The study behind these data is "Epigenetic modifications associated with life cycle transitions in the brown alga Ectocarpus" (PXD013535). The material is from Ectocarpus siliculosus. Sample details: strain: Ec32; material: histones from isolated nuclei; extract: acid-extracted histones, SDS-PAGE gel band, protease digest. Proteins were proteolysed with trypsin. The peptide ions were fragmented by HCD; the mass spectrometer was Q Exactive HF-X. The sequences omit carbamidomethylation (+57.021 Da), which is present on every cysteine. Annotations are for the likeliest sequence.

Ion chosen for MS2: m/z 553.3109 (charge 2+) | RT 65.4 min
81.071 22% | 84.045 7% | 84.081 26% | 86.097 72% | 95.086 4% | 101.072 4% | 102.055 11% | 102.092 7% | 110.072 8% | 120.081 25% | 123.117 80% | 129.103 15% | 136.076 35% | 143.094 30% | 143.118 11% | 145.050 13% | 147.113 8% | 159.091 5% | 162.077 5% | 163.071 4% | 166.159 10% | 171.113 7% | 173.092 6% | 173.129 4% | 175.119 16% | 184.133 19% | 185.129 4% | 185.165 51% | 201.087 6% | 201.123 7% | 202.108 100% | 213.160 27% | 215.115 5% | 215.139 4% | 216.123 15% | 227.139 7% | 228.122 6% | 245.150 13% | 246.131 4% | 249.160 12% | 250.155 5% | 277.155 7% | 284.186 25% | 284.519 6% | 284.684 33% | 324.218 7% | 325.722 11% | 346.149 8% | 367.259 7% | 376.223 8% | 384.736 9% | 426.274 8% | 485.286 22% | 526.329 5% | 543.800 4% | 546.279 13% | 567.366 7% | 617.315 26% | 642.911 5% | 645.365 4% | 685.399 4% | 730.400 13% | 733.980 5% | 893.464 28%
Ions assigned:
175.119,y1
546.279,y4
617.315,y5
730.400,y6
893.464,y7
213.160,b2
376.223,b3
185.165,a2
86.097,imm(L/I)
136.076,imm(Y)
159.091,imm(W)
Peptide: LVYLAWANR (99%)
Modified residues: none; Calculated mass: 1104.6080 Da; Share of listed intensity explained: 30%; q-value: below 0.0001; Protein match: Hypothetical leucine rich repeat protein (Esi_0045_0095, D7G1J8); Position in protein: 331-339; Species: Ectocarpus siliculosus